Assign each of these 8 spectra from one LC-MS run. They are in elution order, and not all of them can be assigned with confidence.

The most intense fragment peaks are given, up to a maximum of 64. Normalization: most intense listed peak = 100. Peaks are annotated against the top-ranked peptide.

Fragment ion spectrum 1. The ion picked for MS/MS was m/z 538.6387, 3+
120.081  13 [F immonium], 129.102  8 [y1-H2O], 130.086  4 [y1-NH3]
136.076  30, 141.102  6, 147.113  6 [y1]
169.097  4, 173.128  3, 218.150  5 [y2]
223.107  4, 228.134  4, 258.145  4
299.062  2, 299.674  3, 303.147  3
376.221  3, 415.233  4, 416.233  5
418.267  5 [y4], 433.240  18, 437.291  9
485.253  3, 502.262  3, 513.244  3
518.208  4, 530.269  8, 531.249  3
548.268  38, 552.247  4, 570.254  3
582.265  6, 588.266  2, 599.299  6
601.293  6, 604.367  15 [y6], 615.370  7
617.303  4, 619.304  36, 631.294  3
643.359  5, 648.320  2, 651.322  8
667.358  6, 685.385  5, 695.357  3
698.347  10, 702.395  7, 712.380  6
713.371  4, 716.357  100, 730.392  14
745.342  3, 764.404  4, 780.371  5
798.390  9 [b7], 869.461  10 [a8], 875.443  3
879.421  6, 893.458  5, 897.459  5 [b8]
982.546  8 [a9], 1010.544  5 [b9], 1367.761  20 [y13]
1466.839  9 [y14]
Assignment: FVGH(cam)KGDVLSVSIAK
Conf.: 0.30
Alternatives: FVGHKGD(cam)VLSVSIAK - 0.25; FVGHK(cam)GDVLSVSIAK - 0.10; (cam)-FVGHKGDVLSVSIAK - 0.05
Too few site-determining ions to place the modification firmly.

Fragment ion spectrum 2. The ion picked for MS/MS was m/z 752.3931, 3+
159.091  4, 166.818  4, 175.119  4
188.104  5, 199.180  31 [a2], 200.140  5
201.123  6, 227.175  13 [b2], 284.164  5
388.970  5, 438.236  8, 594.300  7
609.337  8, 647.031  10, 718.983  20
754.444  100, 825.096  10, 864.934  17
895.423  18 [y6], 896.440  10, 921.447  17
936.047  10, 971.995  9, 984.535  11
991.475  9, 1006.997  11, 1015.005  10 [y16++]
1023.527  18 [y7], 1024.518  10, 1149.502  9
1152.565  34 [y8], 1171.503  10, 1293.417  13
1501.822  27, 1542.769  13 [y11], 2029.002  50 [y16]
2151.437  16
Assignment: LISTINANYIEKYE(cam)ENRK
Conf.: 0.20
Alternatives: LISTINANYIEKYEE(cam)NRK - 0.20
Too few site-determining ions to place the modification firmly.

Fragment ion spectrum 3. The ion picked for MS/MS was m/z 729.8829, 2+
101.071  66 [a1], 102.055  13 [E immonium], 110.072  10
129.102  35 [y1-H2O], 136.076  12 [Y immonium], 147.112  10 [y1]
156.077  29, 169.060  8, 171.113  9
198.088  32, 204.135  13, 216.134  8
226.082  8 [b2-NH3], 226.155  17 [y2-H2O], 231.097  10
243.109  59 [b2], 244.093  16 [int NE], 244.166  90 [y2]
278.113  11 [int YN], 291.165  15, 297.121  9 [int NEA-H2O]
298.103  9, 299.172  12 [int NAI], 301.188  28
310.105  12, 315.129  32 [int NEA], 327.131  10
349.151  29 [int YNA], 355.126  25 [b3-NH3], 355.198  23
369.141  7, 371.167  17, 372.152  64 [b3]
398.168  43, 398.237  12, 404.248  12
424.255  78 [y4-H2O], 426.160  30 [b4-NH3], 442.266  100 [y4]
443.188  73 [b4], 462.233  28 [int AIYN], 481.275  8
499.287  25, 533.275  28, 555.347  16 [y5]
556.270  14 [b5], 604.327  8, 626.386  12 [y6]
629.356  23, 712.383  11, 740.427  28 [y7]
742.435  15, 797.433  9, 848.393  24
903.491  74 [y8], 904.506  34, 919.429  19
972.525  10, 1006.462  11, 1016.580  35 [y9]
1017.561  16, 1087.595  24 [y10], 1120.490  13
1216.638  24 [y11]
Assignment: (cam)-ANEAIYNAIPTPK
Conf.: 0.70
Alternatives: none

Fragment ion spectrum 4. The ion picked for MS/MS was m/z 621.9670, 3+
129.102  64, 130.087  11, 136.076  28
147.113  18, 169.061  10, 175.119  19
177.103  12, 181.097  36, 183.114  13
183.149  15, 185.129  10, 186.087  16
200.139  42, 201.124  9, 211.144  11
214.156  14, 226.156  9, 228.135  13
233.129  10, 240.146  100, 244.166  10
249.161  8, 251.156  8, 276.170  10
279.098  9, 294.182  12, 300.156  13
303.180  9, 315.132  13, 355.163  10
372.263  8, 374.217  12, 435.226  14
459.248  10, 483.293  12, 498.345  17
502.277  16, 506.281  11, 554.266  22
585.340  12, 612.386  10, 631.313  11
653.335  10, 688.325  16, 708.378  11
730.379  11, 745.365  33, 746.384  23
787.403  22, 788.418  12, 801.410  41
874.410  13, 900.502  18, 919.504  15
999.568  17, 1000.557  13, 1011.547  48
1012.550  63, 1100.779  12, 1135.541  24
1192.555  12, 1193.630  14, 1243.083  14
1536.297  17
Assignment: no reliable match

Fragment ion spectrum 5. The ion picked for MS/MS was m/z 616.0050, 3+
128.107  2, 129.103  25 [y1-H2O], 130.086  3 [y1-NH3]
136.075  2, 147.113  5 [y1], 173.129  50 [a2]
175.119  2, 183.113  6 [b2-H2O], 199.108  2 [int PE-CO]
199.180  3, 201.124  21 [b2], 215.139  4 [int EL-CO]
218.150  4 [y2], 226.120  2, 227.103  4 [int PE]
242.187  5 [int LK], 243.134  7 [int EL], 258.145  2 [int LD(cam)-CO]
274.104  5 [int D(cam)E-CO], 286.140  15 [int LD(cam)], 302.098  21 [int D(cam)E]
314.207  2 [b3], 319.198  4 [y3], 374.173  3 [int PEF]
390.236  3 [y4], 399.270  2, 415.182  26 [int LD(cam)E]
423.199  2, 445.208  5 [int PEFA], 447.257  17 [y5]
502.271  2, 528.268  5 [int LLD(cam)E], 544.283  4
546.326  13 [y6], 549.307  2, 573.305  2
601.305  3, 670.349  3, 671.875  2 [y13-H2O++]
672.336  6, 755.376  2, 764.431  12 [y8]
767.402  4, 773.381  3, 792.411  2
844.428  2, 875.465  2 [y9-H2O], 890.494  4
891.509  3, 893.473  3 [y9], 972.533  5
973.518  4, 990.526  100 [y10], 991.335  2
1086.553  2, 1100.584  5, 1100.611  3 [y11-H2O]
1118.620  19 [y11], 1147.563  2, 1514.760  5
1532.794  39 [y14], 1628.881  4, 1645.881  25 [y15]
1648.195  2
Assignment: SLLD(cam)ELKPEFAVGATAK
Conf.: 0.40
Alternatives: SLLDE(cam)LKPEFAVGATAK - 0.30
Too few site-determining ions to place the modification firmly.

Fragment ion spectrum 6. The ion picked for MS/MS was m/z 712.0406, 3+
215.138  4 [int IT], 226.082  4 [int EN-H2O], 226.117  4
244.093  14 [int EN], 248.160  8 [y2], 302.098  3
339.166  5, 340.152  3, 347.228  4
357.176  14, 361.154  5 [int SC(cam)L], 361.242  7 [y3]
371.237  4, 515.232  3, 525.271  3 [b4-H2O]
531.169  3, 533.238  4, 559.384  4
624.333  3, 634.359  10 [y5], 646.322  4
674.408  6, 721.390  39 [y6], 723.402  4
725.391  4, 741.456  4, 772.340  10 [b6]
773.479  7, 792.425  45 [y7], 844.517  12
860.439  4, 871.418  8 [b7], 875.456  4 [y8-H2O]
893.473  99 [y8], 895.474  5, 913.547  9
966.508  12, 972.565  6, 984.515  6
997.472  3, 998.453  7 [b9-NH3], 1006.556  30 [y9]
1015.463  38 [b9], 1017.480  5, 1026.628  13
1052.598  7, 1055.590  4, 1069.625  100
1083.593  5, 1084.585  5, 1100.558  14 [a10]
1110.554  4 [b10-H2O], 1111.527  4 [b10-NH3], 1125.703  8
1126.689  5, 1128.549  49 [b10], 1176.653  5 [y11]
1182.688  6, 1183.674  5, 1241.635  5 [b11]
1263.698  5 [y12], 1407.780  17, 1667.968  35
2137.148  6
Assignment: (cam)-LKDENDVSGLITASC(cam)LLTK
Conf.: 0.20
Alternatives: LKD(cam)ENDVSGLITASC(cam)LLTK - 0.20; LKDE(cam)NDVSGLITASC(cam)LLTK - 0.15; LK(cam)DENDVSGLITASC(cam)LLTK - 0.10
Too few site-determining ions to place the modification firmly.

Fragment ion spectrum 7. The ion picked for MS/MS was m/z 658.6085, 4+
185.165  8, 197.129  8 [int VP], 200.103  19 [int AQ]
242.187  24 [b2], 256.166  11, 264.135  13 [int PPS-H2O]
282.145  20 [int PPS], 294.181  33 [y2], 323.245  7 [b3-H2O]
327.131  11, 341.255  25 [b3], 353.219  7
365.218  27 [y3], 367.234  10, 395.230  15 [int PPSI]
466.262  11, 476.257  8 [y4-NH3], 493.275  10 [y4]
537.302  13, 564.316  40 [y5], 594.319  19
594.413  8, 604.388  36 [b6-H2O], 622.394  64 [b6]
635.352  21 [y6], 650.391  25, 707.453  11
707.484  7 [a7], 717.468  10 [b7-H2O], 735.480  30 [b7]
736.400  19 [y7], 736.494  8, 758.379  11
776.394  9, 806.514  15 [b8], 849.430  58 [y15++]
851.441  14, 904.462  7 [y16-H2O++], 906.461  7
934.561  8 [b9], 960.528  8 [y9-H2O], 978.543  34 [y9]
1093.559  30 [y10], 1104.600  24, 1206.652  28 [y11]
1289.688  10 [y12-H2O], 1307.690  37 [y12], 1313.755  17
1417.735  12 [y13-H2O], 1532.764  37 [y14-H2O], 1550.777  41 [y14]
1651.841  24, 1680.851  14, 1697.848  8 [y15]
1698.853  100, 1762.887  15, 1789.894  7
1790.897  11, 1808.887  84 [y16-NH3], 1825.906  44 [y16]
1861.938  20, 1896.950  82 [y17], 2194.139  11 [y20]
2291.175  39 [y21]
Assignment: LKVPPSIAQFS(fo)QTLDKNTAAQAFK
Conf.: 0.85
Alternatives: none
Modified residues: formylation on S11
Mass error: -0.7 ppm

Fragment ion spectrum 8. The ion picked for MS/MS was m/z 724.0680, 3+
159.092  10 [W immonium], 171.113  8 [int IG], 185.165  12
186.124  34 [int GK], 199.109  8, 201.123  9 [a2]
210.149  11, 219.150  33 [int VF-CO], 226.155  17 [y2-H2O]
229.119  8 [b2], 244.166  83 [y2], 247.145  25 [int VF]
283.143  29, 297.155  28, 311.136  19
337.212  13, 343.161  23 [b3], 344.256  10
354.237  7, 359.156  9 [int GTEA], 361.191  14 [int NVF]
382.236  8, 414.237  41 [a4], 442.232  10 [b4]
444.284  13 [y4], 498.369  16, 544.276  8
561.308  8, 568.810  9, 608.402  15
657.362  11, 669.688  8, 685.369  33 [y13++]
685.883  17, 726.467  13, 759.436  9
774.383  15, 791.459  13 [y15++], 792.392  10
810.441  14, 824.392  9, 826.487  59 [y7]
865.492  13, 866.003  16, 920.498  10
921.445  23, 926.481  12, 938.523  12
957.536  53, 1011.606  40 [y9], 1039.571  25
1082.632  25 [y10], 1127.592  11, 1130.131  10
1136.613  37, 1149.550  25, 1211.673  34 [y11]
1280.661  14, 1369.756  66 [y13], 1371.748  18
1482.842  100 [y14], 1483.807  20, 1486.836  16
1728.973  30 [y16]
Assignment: LS(fo)NVFVIGTEAGKPWVSLPK
Conf.: 0.70
Alternatives: (fo)-LSNVFVIGTEAGKPWVSLPK - 0.10
Too few site-determining ions to place the modification firmly.

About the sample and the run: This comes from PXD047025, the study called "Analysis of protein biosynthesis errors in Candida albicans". Sampled organism(s): Candida albicans. Sample conditions: strain: T0; genotype: wild type; material: cells; medium: YPD; time: exponential phase (OD 1.0-1.5). Digestion of the proteins employed trypsin. Which instrument? Q Exactive.